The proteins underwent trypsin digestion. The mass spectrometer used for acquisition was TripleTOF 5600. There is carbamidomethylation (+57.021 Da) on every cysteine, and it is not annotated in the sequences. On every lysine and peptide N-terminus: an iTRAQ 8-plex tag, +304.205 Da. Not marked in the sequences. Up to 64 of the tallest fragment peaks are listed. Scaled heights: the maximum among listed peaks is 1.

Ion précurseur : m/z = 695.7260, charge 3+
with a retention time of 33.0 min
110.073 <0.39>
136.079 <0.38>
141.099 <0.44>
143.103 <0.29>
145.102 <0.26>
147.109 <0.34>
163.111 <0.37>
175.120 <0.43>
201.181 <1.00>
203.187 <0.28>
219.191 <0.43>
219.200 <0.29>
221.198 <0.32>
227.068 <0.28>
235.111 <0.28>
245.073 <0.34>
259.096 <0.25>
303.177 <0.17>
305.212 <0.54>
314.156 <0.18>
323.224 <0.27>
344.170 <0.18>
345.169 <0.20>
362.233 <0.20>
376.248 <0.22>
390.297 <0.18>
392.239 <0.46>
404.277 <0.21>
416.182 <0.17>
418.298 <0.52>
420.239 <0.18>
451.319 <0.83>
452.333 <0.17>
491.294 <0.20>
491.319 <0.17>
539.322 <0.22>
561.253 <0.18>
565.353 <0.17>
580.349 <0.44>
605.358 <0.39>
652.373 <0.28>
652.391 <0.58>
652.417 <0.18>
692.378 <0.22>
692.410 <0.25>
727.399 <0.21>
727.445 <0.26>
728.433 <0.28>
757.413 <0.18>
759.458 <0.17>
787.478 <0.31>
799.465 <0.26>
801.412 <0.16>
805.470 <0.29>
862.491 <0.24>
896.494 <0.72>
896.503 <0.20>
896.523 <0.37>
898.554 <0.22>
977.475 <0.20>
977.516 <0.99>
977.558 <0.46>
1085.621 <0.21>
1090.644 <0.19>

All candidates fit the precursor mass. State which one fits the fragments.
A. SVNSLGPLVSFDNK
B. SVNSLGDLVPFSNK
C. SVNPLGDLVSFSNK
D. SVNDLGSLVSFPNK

Option: B; peptide: SVNSLGDLVPFSNK.

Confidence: very high
Annotation:
305.21,whole tag
392.24,b1
451.32,y1
491.32,b2
565.35,y2
605.36,b3
652.39,y3
692.38,b4
799.47,y4
805.47,b5
862.49,b6
896.52,y5
977.52,b7
977.56,y6-H2O
1090.64,y7-H2O